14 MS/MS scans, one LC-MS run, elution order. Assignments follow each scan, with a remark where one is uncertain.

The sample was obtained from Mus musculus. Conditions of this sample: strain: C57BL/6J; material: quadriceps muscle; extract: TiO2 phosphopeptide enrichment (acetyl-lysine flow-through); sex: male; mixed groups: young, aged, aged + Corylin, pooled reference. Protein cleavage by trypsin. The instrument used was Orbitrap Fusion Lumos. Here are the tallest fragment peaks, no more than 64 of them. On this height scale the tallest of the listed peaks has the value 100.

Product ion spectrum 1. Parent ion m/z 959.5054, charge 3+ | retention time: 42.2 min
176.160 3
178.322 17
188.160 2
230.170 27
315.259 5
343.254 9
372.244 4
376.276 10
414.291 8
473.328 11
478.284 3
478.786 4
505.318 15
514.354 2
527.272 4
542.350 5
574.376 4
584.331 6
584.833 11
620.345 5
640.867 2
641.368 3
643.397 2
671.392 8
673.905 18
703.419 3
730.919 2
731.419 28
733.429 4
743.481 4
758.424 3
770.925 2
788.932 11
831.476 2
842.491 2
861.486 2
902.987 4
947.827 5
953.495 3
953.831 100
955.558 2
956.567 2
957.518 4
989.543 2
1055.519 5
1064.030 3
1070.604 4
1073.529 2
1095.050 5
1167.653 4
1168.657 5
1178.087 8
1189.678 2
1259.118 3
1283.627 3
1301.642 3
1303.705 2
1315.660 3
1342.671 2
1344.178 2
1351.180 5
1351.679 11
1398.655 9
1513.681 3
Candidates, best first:
1) (tmt)-S(ph)K(tmt)SPDLPN(deam)ATSAPPAAQETPK(tmt) as its M+1 isotope	85%
2) (tmt)-SK(tmt)S(ph)PDLPNATSAPPAAQETPK(tmt) as its M+2 isotope	5%
Modified residues: a TMT 6/10/11-plex tag on the N-terminus, phosphorylation on S1, a TMT 6/10/11-plex tag on K2, deamidation on N8 and a TMT 6/10/11-plex tag on K21; Formula: C114[13C]12H207N27[15N]3O43P; Theoretical neutral mass: 2874.4985 Da; Matched intensity: 48%; Protein match: Protein phosphatase 1J (Ppm1j, Q149T7)
Annotated peaks for the first candidate: {"376.276": "y1+", "473.328": "y2+", "574.376": "y3+", "703.419": "y4+", "831.476": "y5+", "1070.604": "y8+", "1167.653": "y9+", "584.331": "y9++", "527.272": "b5++", "743.481": "b3-H3PO4+", "372.244": "b3-H3PO4++", "955.558": "b5-H3PO4+", "478.284": "b5-H3PO4++", "640.867": "b8-H3PO4++", "902.987": "b14-H3PO4++", "953.495": "parent-NH3+++", "230.170": "intact tag", "478.786": "b5-H3PO4++ isotope", "584.833": "y9++ isotope", "641.368": "b8-H3PO4++ isotope", "953.831": "parent-NH3+++ isotope", "956.567": "b5-H3PO4+ isotope", "1168.657": "y9+ isotope"}

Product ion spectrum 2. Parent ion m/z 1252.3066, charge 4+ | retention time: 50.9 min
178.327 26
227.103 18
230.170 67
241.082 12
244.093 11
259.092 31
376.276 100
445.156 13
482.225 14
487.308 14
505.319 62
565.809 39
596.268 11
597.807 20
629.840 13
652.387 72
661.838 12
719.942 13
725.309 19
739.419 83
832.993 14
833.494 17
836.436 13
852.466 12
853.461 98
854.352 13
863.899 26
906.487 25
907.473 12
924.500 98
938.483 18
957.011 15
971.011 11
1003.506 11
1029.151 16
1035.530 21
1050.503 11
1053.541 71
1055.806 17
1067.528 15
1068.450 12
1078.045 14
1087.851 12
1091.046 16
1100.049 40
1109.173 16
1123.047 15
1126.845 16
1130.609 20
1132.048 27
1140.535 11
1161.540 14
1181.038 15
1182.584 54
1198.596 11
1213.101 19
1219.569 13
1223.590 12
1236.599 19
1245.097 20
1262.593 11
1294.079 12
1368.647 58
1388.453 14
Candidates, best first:
1) (tmt)-M(ox)SEK(tmt)EDQVQRT(ph)SEEEPEPS(ph)VSENEEVDAEEANSFQ(deam)K(tmt) as its M+1 isotope	90%
Modified residues: a TMT 6/10/11-plex tag on the N-terminus, oxidation on M1, a TMT 6/10/11-plex tag on K4, phosphorylation on T11, phosphorylation on S19, deamidation on Q35 and a TMT 6/10/11-plex tag on K36; Formula: C192[13C]12H323N48[15N]3O88P2S; Theoretical neutral mass: 5004.1877 Da; Matched intensity: 67%; Protein match: Beta-taxilin (Txlnb, Q8VBT1)
Annotated peaks: {"376.276": "y1+", "505.319": "y2+", "652.387": "y3+", "739.419": "y4+", "853.461": "y5+", "924.500": "y6+", "1053.541": "y7+", "1182.584": "y8+", "1368.647": "y10+", "597.807": "b6++", "661.838": "b7++", "1181.038": "b15++", "1294.079": "b17++", "487.308": "y2-H2O+", "836.436": "y5-NH3+", "906.487": "y6-H2O+", "907.473": "y6-NH3+", "1035.530": "y7-H2O+", "1236.599": "y9-NH3+", "1130.609": "b6-CH4SO+", "938.483": "b12-H3PO4++", "1067.528": "b14-H3PO4++", "1132.048": "b15-H3PO4++", "1245.097": "b17-H3PO4++", "227.103": "internal EP", "241.082": "internal EE-H2O", "244.093": "internal DQ", "259.092": "internal EE", "445.156": "internal DAEE", "230.170": "intact tag"}

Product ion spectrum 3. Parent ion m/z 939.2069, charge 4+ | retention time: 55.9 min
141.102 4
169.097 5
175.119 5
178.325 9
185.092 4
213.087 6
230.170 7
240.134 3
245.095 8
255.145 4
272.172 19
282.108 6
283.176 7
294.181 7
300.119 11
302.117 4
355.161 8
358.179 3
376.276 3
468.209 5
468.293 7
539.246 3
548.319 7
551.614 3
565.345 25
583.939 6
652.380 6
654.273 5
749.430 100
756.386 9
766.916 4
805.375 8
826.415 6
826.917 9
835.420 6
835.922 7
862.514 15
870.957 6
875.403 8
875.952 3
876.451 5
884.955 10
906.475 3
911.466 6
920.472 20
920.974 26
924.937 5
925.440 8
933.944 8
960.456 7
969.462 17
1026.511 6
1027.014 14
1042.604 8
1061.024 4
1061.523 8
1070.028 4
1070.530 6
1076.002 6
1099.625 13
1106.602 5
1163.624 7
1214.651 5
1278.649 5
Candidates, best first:
1) (tmt)-TSLS(ph)SLRSEHSN(deam)GTVAPDSPAADGPM(ox)LPSPPVPR	90%
Modified residues: a TMT 6/10/11-plex tag on the N-terminus, phosphorylation on S4, deamidation on N12 and oxidation on M26; Formula: C153[13C]4H255N43[15N]O58PS; Theoretical neutral mass: 3752.7920 Da; Precursor mass error: +1.7 ppm; Matched intensity: 85%; Protein match: Junctophilin-2 (Jph2, Q9ET78)
Annotated peaks: {"175.119": "y1+", "272.172": "y2+", "468.293": "y4+", "565.345": "y5+", "283.176": "y5++", "652.380": "y6+", "749.430": "y7+", "862.514": "y8+", "1106.602": "y10+", "1163.624": "y11+", "1278.649": "y12+", "805.375": "b12++", "933.944": "b15++", "969.462": "b16++", "255.145": "y2-NH3+", "548.319": "y5-NH3+", "1042.604": "y10-CH4SO+", "1099.625": "y11-CH4SO+", "1214.651": "y12-CH4SO+", "756.386": "b12-H3PO4++", "835.420": "b14-H3PO4++", "875.403": "b14-H2O++", "884.955": "b15-H3PO4++", "924.937": "b15-H2O++", "920.472": "b16-H3PO4++", "960.456": "b16-H2O++", "1026.511": "b18-H3PO4++", "1070.028": "b19-H3PO4++", "141.102": "internal AP-CO", "169.097": "internal AP", "185.092": "internal SP", "213.087": "internal PD", "240.134": "internal PAA", "245.095": "internal PM(ox)", "282.108": "internal PDS-H2O", "294.181": "internal PPV", "300.119": "internal PDS", "302.117": "internal GPM(ox)", "355.161": "internal PAAD", "358.179": "internal PM(ox)L", "468.209": "internal PDSPA", "539.246": "internal PDSPAA", "230.170": "intact tag", "835.922": "b14-H3PO4++ isotope", "920.974": "b16-H3PO4++ isotope", "925.440": "b15-H2O++ isotope", "1027.014": "b18-H3PO4++ isotope", "1070.530": "b19-H3PO4++ isotope"}

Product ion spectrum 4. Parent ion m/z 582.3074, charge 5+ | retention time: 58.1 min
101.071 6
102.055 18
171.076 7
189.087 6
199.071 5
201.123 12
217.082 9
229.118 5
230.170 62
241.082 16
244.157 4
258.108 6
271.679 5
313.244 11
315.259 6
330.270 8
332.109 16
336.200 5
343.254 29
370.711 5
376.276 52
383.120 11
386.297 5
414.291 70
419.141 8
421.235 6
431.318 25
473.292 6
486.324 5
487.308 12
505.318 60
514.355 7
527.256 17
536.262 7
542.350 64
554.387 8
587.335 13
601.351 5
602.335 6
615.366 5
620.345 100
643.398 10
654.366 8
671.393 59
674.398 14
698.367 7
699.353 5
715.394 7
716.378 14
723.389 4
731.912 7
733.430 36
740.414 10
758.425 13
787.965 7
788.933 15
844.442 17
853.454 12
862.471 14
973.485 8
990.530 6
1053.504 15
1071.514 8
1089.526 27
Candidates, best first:
1) (tmt)-LAQESTM(ox)DVEN(-nh3)DK(tmt)QQLDEK(tmt)	30%
2) (tmt)-LAQESTM(ox)DVENDK(tmt)Q(-nh3)QLDEK(tmt)	20%
3) (tmt)-LAQESTM(ox)DVENDK(tmt)QQ(-nh3)LDEK(tmt)	20%
Annotated peaks for the first candidate: {"376.276": "y1+", "505.318": "y2+", "620.345": "y3+", "733.430": "y4+", "844.442": "y10++", "343.254": "b1+", "414.291": "b2+", "542.350": "b3+", "671.393": "b4+", "758.425": "b5+", "487.308": "y2-H2O+", "244.157": "y2-H2O++", "602.335": "y3-H2O+", "654.366": "b4-NH3+", "740.414": "b5-H2O+", "315.259": "a1+", "386.297": "a2+", "514.355": "a3+", "643.398": "a4+", "171.076": "internal ST-H2O", "189.087": "internal ST", "199.071": "internal ES-H2O", "201.123": "internal VE-CO", "217.082": "internal ES", "229.118": "internal VE", "258.108": "internal QE", "473.292": "internal DK(tmt)", "486.324": "internal K(tmt)Q", "601.351": "internal DK(tmt)Q", "698.367": "internal N(-nh3)DK(tmt)Q", "699.353": "internal EN(-nh3)DK(tmt)", "101.071": "imm Q", "102.055": "imm E", "230.170": "intact tag"}

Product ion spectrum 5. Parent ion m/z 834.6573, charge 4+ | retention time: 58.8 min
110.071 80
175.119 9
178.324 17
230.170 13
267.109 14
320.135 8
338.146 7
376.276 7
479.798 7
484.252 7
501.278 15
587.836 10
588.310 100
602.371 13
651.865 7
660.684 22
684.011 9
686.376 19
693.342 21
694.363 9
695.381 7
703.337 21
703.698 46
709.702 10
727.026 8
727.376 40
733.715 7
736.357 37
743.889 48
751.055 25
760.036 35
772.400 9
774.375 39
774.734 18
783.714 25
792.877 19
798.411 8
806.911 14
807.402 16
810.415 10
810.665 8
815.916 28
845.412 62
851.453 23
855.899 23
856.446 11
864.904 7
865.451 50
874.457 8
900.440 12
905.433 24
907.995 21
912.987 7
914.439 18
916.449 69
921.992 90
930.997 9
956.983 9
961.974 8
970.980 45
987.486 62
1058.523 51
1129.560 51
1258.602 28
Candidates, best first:
1) (tmt)-TSLASLRSEQSN(deam)GS(ph)VLHEAAAAAADSPAGTR	90%
Modified residues: a TMT 6/10/11-plex tag on the N-terminus, deamidation on N12 and phosphorylation on S14; Formula: C131[13C]4H225N41[15N]O54P; Theoretical neutral mass: 3334.5993 Da; Precursor mass error: +0.2 ppm; Matched intensity: 76%; Protein match: Junctophilin-1 (Jph1, Q9ET80)
Annotated peaks: {"175.119": "y1+", "501.278": "y5+", "588.310": "y6+", "703.337": "y7+", "774.375": "y8+", "845.412": "y9+", "916.449": "y10+", "987.486": "y11+", "1058.523": "y12+", "1129.560": "y13+", "1258.602": "y14+", "602.371": "b4+", "479.798": "b7++", "587.836": "b9++", "651.865": "b10++", "695.381": "b11++", "864.904": "b14++", "914.439": "b15++", "970.980": "b16++", "693.342": "b17+++", "736.357": "b18+++", "760.036": "b19+++", "783.714": "b20+++", "807.402": "b21+++", "484.252": "y5-NH3+", "686.376": "b11-H2O++", "743.889": "b12-H2O++", "772.400": "b13-H2O++", "815.916": "b14-H3PO4++", "855.899": "b14-H2O++", "865.451": "b15-H3PO4++", "905.433": "b15-H2O++", "921.992": "b16-H3PO4++", "961.974": "b16-H2O++", "267.109": "internal HE", "320.135": "internal HEA-H2O", "338.146": "internal HEA", "110.071": "imm H", "230.170": "intact tag"}

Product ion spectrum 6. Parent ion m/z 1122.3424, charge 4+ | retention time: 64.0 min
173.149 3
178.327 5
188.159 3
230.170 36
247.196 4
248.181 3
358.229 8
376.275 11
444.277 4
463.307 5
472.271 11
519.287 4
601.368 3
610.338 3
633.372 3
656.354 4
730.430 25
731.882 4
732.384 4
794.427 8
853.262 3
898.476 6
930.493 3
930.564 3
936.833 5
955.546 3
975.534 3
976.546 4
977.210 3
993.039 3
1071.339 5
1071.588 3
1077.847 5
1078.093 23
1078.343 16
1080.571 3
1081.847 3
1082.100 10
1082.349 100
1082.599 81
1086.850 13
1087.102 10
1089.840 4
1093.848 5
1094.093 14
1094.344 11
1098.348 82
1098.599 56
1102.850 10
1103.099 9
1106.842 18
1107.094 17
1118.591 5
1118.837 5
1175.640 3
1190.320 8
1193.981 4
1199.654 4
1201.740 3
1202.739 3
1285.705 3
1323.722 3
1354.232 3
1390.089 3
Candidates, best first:
1) (tmt)-QNPSPGARLS(ph)QDK(tmt)QSLAEEQVTAFVNK(tmt)PSM(ox)SK(tmt) as its M+1 isotope	70%
2) (tmt)-QNPSPGARLSQDK(tmt)QS(ph)LAEEQVTAFVNK(tmt)PSM(ox)SK(tmt) as its M+1 isotope	5%
Annotated peaks for the first candidate: {"376.275": "y1+", "463.307": "y2+", "610.338": "y3+", "794.427": "y5+", "633.372": "y7++", "358.229": "b1+", "472.271": "b2+", "656.354": "b4+", "519.287": "b8++", "730.430": "y5-CH4SO+", "601.368": "y7-CH4SO++", "731.882": "b12-H3PO4++", "444.277": "a2+", "230.170": "intact tag", "732.384": "b12-H3PO4++ isotope"}

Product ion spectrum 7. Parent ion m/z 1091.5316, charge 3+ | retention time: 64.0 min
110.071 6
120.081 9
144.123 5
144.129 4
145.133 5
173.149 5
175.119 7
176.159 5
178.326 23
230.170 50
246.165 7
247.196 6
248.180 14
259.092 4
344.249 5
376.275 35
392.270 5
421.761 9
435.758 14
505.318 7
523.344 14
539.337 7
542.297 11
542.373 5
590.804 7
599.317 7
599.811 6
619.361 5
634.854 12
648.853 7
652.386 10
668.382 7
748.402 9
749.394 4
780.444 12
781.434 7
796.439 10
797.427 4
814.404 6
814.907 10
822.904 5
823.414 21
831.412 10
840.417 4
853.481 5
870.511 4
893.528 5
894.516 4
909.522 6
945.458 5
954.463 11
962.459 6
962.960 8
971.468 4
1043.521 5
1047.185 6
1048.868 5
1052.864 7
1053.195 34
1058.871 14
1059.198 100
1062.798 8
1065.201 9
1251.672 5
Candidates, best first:
1) (tmt)-RRAGAEGSS(ph)NVFSMFDQTQIQEFK(tmt) as its M+1 isotope	55%
2) (tmt)-RRAGAEGS(ph)SNVFSMFDQTQIQEFK(tmt) as its M+1 isotope	40%
Protein match: Myosin regulatory light chain 11 (Myl11, P97457)
Annotated peaks for the first candidate: {"376.275": "y1+", "523.344": "y2+", "652.386": "y3+", "780.444": "y4+", "893.528": "y5+", "542.373": "b2+", "870.511": "b6+", "435.758": "b6++", "853.481": "b6-NH3+", "909.522": "b7-H2O+", "542.297": "b9-H3PO4++", "599.317": "b10-H3PO4++", "648.853": "b11-H3PO4++", "120.081": "imm F", "230.170": "intact tag"}

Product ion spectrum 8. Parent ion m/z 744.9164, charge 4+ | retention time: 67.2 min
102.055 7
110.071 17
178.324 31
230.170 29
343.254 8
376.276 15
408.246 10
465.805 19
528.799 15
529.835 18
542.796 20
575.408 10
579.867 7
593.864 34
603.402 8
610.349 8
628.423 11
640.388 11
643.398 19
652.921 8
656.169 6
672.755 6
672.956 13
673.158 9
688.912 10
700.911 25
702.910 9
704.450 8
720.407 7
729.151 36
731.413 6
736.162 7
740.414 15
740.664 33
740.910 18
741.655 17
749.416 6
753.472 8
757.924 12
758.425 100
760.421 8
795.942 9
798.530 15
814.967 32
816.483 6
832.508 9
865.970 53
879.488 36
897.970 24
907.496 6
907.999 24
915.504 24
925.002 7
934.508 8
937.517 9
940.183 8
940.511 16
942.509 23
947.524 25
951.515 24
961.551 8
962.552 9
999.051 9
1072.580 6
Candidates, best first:
1) (tmt)-TK(tmt)LEQQVDDLEGSLEQEK(lac)K(tmt)	75%
Annotated peaks: {"376.276": "y1+", "465.805": "b4++", "529.835": "b5++", "593.864": "b6++", "643.398": "b7++", "700.911": "b8++", "758.425": "b9++", "814.967": "b10++", "879.488": "b11++", "907.999": "b12++", "951.515": "b13++", "1072.580": "b15++", "408.246": "y4-H2O++", "749.416": "b9-H2O++", "942.509": "b13-H2O++", "999.051": "b14-H2O++", "740.414": "parent-H2O++++", "740.664": "parent-NH3++++", "102.055": "imm E", "230.170": "intact tag", "740.910": "parent-NH3++++ isotope"}

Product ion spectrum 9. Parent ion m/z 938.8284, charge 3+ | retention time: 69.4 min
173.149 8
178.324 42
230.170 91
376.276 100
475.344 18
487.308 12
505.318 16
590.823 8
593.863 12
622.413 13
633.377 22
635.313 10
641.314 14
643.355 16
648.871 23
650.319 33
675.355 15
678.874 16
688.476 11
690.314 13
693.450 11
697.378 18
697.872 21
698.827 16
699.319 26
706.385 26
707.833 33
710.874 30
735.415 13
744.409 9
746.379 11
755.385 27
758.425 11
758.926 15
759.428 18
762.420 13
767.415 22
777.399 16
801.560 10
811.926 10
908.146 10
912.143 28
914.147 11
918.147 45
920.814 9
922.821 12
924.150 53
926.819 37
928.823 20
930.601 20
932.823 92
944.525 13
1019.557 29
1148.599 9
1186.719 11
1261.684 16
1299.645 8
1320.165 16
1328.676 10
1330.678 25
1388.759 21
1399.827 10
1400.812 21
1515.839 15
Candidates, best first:
1) (tmt)-TK(tmt)LEQQVDDLEGSLEQEK(tmt) + a calcium ion in place of two protons (+37.947 Da) (site open)	90%
Annotated peaks: {"376.276": "y1+", "505.318": "y2+", "633.377": "y3+", "762.420": "y4+", "1019.557": "y7+", "650.319": "y9++", "707.833": "y10++", "688.476": "b2+", "801.560": "b3+", "930.601": "b4+", "1186.719": "b6+", "593.863": "b6++", "1400.812": "b8+", "1515.839": "b9+", "758.425": "b9++", "487.308": "y2-H2O+", "744.409": "y4-H2O+", "944.525": "y6-H2O+", "641.314": "y9-H2O++", "698.827": "y10-H2O++", "699.319": "y10-NH3++", "932.823": "parent-H2O+++", "230.170": "intact tag", "758.926": "b9++ isotope", "759.428": "b9++ 2nd isotope"}

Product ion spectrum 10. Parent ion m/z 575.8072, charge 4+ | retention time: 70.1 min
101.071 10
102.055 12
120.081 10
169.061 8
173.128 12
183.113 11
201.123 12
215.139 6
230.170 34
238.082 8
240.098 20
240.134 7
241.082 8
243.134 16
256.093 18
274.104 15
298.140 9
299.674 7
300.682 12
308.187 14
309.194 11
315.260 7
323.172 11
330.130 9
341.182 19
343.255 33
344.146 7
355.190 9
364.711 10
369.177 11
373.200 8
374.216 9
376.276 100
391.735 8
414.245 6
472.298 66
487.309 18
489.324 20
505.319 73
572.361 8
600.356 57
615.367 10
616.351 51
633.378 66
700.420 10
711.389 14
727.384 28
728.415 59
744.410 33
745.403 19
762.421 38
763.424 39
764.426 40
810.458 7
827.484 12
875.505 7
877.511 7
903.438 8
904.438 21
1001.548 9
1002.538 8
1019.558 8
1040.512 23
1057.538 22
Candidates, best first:
1) (tmt)-LEQQVDDLEGS(-h2o)LEQEK(tmt)	55%
2) (tmt)-LEQQVDDLE(-h2o)GSLEQEK(tmt)	30%
Annotated peaks for the first candidate: {"376.276": "y1+", "505.319": "y2+", "633.378": "y3+", "762.421": "y4+", "875.505": "y5+", "1001.548": "y7+", "343.255": "b1+", "472.298": "b2+", "600.356": "b3+", "728.415": "b4+", "827.484": "b5+", "1057.538": "b7+", "487.309": "y2-H2O+", "615.367": "y3-H2O+", "616.351": "y3-NH3+", "308.187": "y3-H2O++", "744.410": "y4-H2O+", "373.200": "y4-NH3++", "711.389": "b4-NH3+", "810.458": "b5-NH3+", "1040.512": "b7-NH3+", "315.260": "a1+", "572.361": "a3+", "700.420": "a4+", "183.113": "internal S(-h2o)L", "215.139": "internal LE-CO", "238.082": "internal EGS(-h2o)-H2O", "240.134": "internal GS(-h2o)L", "243.134": "internal LE", "256.093": "internal EGS(-h2o)", "330.130": "internal VDD", "344.146": "internal DDL", "369.177": "internal LEGS(-h2o)", "101.071": "imm Q", "102.055": "imm E", "230.170": "intact tag"}

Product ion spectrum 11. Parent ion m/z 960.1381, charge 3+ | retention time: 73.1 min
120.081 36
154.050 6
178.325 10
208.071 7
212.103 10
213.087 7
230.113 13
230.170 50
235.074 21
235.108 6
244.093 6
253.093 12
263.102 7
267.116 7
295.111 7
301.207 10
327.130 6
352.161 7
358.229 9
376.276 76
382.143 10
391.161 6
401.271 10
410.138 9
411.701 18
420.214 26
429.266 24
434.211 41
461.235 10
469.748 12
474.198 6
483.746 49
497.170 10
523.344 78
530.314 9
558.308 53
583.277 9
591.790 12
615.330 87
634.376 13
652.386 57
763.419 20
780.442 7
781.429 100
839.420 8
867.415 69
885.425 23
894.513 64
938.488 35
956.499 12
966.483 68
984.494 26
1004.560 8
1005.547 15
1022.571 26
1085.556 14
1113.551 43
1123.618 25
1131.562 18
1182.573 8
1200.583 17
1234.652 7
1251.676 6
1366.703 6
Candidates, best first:
1) (tmt)-AGAEGSSNVFSM(ox)FDQTQ(-nh3)IQEFK(tmt)	20%
2) (tmt)-AGAEGSSNVFSM(ox)FDQ(-nh3)TQIQEFK(tmt)	15%
Annotated peaks for the first candidate: {"376.276": "y1+", "523.344": "y2+", "652.386": "y3+", "780.442": "y4+", "1004.560": "y6+", "301.207": "b1+", "358.229": "b2+", "429.266": "b3+", "558.308": "b4+", "615.330": "b5+", "634.376": "y3-H2O+", "763.419": "y4-NH3+", "885.425": "b8-H2O+", "984.494": "b9-H2O+", "1131.562": "b10-H2O+", "401.271": "a3+", "530.314": "a4+", "382.143": "internal FSM(ox)", "391.161": "internal FDQ", "410.138": "internal M(ox)FD", "497.170": "internal SM(ox)FD", "120.081": "imm F", "230.170": "intact tag"}

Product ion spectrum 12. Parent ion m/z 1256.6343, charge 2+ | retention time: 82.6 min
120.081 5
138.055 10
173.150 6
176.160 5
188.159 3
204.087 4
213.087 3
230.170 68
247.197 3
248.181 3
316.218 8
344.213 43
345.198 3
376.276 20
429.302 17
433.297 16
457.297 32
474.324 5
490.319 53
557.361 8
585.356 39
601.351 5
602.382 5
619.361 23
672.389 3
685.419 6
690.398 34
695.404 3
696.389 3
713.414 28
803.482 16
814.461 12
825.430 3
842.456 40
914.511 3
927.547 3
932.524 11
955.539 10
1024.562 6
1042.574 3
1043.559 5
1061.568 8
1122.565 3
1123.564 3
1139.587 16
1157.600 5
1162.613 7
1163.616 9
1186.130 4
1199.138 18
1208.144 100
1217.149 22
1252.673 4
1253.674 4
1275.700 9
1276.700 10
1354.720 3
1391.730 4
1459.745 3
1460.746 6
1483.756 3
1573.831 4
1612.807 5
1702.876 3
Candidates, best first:
1) (tmt)-NLQQEISDLT(ph)EQ(deam)IAEGGK(tmt)	90%
Modified residues: a TMT 6/10/11-plex tag on the N-terminus, phosphorylation on T10, deamidation on Q12 and a TMT 6/10/11-plex tag on K18; Formula: C98[13C]8H177N24[15N]2O41P; Theoretical neutral mass: 2511.2511 Da; Precursor mass error: +1.2 ppm; Matched intensity: 68%
Annotated peaks: {"376.276": "y1+", "433.297": "y2+", "490.319": "y3+", "619.361": "y4+", "690.398": "y5+", "803.482": "y6+", "932.524": "y7+", "1061.568": "y8+", "344.213": "b1+", "457.297": "b2+", "585.356": "b3+", "713.414": "b4+", "842.456": "b5+", "955.539": "b6+", "1042.574": "b7+", "1157.600": "b8+", "601.351": "y4-H2O+", "672.389": "y5-H2O+", "914.511": "y7-H2O+", "1043.559": "y8-H2O+", "1459.745": "y12-H3PO4+", "695.404": "b4-H2O+", "696.389": "b4-NH3+", "825.430": "b5-NH3+", "1024.562": "b7-H2O+", "1139.587": "b8-H2O+", "1252.673": "b9-H2O+", "316.218": "a1+", "429.302": "a2+", "557.361": "a3+", "685.419": "a4+", "814.461": "a5+", "927.547": "a6+", "230.170": "intact tag", "1253.674": "b9-H2O+ isotope"}

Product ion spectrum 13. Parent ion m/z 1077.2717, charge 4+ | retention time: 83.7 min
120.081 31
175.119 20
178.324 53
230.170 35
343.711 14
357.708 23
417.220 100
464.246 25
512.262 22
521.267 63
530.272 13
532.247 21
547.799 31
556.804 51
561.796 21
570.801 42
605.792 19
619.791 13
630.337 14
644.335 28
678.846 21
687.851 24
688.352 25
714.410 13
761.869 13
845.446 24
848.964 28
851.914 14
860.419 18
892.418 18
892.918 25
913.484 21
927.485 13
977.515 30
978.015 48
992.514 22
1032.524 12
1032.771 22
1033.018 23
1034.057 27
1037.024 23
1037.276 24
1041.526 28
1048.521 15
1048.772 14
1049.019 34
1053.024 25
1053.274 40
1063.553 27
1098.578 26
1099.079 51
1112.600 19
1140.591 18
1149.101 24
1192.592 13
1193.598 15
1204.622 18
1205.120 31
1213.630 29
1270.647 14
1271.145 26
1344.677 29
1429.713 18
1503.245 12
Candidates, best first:
1) (tmt)-RAGAEGSS(ph)NVFSM(ox)FDQTQIQEFK(tmt)EAFTVIDQNR as its M+1 isotope	65%
2) (tmt)-RAGAEGS(ph)SNVFSM(ox)FDQTQIQEFK(tmt)EAFTVIDQNR as its M+1 isotope	35%
Protein match: Myosin regulatory light chain 11 (Myl11, P97457)
Annotated peaks for the first candidate: {"175.119": "y1+", "417.220": "y3+", "532.247": "y4+", "845.446": "y7+", "992.514": "y8+", "1063.553": "y9+", "1192.592": "y10+", "848.964": "y12++", "913.484": "y13++", "977.515": "y14++", "1034.057": "y15++", "714.410": "b5+", "357.708": "b5++", "619.791": "b10++", "927.485": "b8-H3PO4+", "464.246": "b8-H3PO4++", "1041.526": "b9-H3PO4+", "521.267": "b9-H3PO4++", "1140.591": "b10-H3PO4+", "570.801": "b10-H3PO4++", "644.335": "b11-H3PO4++", "687.851": "b12-H3PO4++", "892.418": "b15-H3PO4++", "120.081": "imm F", "230.170": "intact tag", "688.352": "b12-H3PO4++ isotope", "892.918": "b15-H3PO4++ isotope", "978.015": "y14++ isotope", "1193.598": "y10+ isotope"}

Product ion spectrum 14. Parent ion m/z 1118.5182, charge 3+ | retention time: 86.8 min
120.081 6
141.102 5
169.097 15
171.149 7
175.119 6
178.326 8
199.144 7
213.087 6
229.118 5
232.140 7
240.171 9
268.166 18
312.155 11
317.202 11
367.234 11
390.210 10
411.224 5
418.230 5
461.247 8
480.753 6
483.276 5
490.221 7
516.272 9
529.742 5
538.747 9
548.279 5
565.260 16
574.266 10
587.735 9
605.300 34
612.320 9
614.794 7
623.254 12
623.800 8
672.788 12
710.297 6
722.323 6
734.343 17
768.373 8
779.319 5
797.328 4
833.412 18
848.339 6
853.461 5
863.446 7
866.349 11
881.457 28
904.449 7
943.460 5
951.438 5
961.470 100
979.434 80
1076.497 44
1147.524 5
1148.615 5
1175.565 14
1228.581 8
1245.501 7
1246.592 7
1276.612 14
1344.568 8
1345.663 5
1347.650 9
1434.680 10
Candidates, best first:
1) (tmt)-SPSQSSLPAVVVETFS(ph)AT(ph)VN(deam)GAVEGSAGTGR as its M+1 isotope	90%
Modified residues: a TMT 6/10/11-plex tag on the N-terminus, phosphorylation on S16, phosphorylation on T18 and deamidation on N20; Formula: C133[13C]4H225N36[15N]O56P2; Theoretical neutral mass: 3351.5476 Da; Matched intensity: 50%; Protein match: Bridging integrator 1 (Bin1, A0A3Q4EBK4)
Annotated peaks: {"175.119": "y1+", "232.140": "y2+", "390.210": "y4+", "461.247": "y5+", "548.279": "y6+", "605.300": "y7+", "734.343": "y8+", "833.412": "y9+", "904.449": "y10+", "961.470": "y11+", "1076.497": "y12+", "538.747": "y12++", "1175.565": "y13+", "317.202": "b1+", "943.460": "y11-H2O+", "529.742": "y12-H2O++", "483.276": "b3-H2O+", "612.320": "b4-NH3+", "141.102": "internal PA-CO", "169.097": "internal PA", "171.149": "internal VV-CO", "199.144": "internal VV", "229.118": "internal VE", "268.166": "internal PAV", "367.234": "internal PAVV", "120.081": "imm F"}